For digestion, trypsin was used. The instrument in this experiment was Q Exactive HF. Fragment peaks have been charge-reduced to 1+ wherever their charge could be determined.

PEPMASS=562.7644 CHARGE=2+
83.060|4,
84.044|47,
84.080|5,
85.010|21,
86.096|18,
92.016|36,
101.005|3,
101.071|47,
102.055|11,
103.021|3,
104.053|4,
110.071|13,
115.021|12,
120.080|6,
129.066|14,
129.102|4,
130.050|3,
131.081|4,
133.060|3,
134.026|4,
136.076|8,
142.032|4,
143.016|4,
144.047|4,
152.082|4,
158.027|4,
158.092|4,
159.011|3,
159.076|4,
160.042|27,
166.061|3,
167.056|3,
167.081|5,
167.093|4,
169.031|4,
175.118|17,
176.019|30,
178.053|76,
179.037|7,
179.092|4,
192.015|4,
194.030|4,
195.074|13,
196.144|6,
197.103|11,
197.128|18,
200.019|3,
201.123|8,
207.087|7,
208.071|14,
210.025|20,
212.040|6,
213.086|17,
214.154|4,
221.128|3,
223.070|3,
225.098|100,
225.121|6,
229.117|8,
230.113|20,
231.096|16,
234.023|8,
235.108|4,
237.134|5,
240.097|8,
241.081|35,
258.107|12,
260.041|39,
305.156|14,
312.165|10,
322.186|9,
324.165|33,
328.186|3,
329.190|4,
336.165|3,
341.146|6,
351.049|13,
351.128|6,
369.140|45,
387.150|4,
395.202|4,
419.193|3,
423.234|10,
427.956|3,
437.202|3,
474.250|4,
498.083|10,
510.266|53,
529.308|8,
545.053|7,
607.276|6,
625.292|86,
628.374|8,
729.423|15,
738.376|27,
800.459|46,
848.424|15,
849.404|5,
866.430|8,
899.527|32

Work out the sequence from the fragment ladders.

The precursor, m/z 562.7644 with charge state 2+, has neutral mass 1123.514 Da.

Series: y; read from: C-terminus; start: water plus a proton (19.018):
y1 175.118: +156.100 = R
y2 322.186: +147.068 = F
y3 423.234: +101.048 = T
y4 510.266: +87.032 = S
y5 625.292: +115.026 = maybe D
y6 738.376: +113.084 = L/I
y7 866.430: +128.054 = Q
Step from the last y ion to MH+: 258.09 = maybe E + E

What the steps support is <gap 258.09>QL<gap 115.026>STFR; they leave the rest open. Mass does not tell L from I, so L stands for either.

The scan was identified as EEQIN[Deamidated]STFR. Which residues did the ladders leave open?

258.09: EE, 258.085 by calculation
115.026: N[Deamidated], 115.027 by calculation
The whole peptide comes to 1123.515 Da, against 1123.514 measured.

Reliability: 0.99
Peak identities:
84.044  imm. E-H2O
86.096  imm. L/I
101.071  imm. Q
102.055  a1
120.080  imm. F
158.092  y1-NH3
175.118  y1
231.096  a2
241.081  b2-H2O
322.186  y2
369.140  b3-H2O
387.150  b3
423.234  y3
510.266  y4
607.276  y5-H2O
625.292  y5
738.376  y6
848.424  y7-H2O
849.404  y7-NH3
866.430  y7